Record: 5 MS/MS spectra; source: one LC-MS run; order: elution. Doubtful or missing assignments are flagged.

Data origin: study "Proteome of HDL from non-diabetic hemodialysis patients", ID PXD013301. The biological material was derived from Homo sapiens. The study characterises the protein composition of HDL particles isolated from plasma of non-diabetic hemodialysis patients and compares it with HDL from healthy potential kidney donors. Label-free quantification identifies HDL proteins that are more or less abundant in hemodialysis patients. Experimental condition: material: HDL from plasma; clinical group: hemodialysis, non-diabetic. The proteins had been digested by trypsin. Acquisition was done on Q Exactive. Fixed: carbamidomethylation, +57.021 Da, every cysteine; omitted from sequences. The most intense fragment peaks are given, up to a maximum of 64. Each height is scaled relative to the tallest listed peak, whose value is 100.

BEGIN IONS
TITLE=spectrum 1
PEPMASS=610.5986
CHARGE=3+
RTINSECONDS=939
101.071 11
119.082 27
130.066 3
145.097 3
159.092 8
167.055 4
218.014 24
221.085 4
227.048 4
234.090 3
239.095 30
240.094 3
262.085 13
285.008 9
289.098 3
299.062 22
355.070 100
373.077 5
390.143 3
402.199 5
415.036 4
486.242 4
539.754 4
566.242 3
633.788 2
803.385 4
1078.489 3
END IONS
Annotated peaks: -
Putative peptide: no peptide assigned

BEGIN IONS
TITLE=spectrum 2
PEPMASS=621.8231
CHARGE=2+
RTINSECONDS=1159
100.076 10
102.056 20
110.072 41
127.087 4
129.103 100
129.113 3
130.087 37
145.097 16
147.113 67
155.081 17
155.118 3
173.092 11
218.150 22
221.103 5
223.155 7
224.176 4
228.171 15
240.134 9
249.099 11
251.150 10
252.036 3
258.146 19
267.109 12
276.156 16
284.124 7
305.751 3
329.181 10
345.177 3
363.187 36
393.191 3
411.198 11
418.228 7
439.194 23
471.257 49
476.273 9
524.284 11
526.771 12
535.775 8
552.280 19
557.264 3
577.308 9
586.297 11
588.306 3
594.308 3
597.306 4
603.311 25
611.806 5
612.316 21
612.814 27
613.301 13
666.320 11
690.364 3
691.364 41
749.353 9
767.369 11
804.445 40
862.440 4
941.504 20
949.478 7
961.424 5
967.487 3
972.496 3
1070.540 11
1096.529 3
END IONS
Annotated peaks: y1 = 147.113; y2 = 276.156; y3 = 363.187; y4 = 476.273; y5 = 577.308; b6 = 666.320; b7 = 767.369; b9 = 967.487; b10 = 1096.529; y1-H2O = 129.103; y1-NH3 = 130.087; y2-H2O = 258.146; y3-H2O = 345.177; b7-H2O = 749.353; b8-H2O = 862.440; b9-H2O = 949.478; precursor-H2O++ = 612.814; precursor-NH3++ = 613.301; imm E = 102.056; imm H = 110.072; imm R = 129.113
Putative peptide: VRTDGHTLSEK
Estimated probability: 60%
Alternative assignments: something else (40%)

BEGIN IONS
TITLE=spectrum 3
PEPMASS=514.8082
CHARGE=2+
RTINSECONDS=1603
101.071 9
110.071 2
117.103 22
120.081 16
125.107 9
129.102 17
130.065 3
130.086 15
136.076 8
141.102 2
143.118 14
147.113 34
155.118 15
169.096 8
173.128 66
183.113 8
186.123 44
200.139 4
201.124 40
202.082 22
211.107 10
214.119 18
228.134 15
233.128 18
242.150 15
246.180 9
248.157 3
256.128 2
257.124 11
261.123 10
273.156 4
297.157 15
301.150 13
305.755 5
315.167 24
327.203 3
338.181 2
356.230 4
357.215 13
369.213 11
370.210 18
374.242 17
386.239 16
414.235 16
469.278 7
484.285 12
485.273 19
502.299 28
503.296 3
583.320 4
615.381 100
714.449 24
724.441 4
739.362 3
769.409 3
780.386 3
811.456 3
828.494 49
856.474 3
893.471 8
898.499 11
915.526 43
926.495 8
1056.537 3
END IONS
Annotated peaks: y1 = 147.113; y2 = 246.180; y3 = 374.242; y4 = 502.299; y5 = 615.381; y6 = 714.449; y7 = 828.494; y8 = 915.526; b2 = 201.124; b3 = 315.167; b4 = 414.235; y1-H2O = 129.102; y1-NH3 = 130.086; y3-H2O = 356.230; y3-NH3 = 357.215; y4-H2O = 484.285; y4-NH3 = 485.273; y8-NH3 = 898.499; b2-H2O = 183.113; b3-H2O = 297.157; a2 = 173.128; a4 = 386.239; NV-CO internal = 186.123; QV-CO internal = 200.139; SN internal = 202.082; NV internal = 214.119; QV internal = 228.134; LQ internal = 242.150; QQ internal = 257.124; SNV internal = 301.150; NVL internal = 327.203; LQQ internal = 370.210; VLQQ internal = 469.278; imm Q = 101.071
Putative peptide: LSNVLQQVK
Estimated probability: 99%

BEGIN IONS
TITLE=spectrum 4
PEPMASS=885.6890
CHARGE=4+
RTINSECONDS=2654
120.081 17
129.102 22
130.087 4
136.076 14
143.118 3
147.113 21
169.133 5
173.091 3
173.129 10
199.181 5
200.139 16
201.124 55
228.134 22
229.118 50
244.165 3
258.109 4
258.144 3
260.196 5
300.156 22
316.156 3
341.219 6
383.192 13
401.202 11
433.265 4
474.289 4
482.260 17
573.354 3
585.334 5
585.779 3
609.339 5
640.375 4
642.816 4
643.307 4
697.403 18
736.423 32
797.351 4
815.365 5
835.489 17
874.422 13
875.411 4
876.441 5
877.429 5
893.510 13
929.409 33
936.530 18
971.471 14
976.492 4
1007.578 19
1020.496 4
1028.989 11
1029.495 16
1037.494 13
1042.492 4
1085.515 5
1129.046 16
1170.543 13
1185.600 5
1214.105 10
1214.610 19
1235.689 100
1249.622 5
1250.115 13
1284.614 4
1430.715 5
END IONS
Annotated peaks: y1 = 147.113; y4 = 585.334; y7 = 874.422; y8 = 1037.494; y16++ = 971.471; y17++ = 1028.989; y19++ = 1129.046; y20++ = 1185.600; y21++ = 1214.105; y22++ = 1249.622; b7 = 815.365; b8 = 929.409; b9 = 1042.492; b11 = 1170.543; b11++ = 585.779; y1-H2O = 129.102; y1-NH3 = 130.087; y17-NH3++ = 1020.496; b7-H2O = 797.351; GLS internal = 258.144; LNI internal = 341.219; imm F = 120.081; imm Y = 136.076; y17++ M+1 = 1029.495; y21++ M+1 = 1214.610; y22++ M+1 = 1250.115
Putative peptide: FDHTNSLNIAGLSLDFSSKLDNIYSSDKFYK
Estimated probability: 90%

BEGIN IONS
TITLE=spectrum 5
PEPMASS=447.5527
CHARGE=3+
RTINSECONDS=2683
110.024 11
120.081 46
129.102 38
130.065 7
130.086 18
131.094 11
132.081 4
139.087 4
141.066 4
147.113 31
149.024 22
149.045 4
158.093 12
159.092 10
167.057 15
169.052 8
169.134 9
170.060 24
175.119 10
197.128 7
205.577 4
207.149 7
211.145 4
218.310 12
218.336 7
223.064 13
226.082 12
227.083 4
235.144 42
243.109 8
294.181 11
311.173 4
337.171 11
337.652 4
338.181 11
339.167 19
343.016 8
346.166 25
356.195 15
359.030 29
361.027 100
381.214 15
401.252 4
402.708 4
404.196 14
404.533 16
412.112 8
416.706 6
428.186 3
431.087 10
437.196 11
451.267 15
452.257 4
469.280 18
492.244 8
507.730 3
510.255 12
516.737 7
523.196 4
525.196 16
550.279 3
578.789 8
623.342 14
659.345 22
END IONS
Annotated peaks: -
Putative peptide: not identified